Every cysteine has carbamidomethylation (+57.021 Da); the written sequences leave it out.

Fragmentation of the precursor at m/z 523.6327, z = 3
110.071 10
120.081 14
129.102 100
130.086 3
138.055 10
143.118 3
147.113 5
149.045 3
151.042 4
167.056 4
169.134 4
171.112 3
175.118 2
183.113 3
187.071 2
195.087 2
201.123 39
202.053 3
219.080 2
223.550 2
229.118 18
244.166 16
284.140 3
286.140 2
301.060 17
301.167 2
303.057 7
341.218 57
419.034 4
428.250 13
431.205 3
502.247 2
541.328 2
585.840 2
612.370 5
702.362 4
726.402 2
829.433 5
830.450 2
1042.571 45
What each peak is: 147.113: y(1), 244.166: y(2), 341.218: y(3), 171.112: y(3)^2, 428.250: y(4), 541.328: y(5), 612.370: y(6), 1042.571: y(9), 585.840: y(10)^2, 229.118: b(2), 286.140: b(3), 129.102: y(1)-H2O, 130.086: y(1)-NH3, 726.402: y(13)-H2O^2, 201.123: a(2), 187.071: int(EG), 284.140: int(PW), 431.205: int(PWF), 502.247: int(PWFA), 702.362: int(PWFALS), 120.081: Imm-F
Proposed sequence: VEGIKPWFALSPPK
ID confidence: 0.99
Modifications: none
Elemental formula: C77H117N17O18
Precursor error: +0.0 ppm
Backbone bonds with an ion: 10 of 13
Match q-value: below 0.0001
From protein: Large ribosomal subunit protein uL30 (rpl30p, A0A060HK13)
Residues: 113-126
Protein's organism: Nitrososphaera viennensis
Observed mass: 1567.876 Da
Residues whose order the peaks leave open: V1-E2, P6-F8

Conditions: The sample derives from Nitrososphaera viennensis EN76. enzyme=trypsin. Source instrument: Q Exactive Plus. These are deconvoluted peaks, so an ion of higher charge, the precursor included, can appear at its 1+ m/z.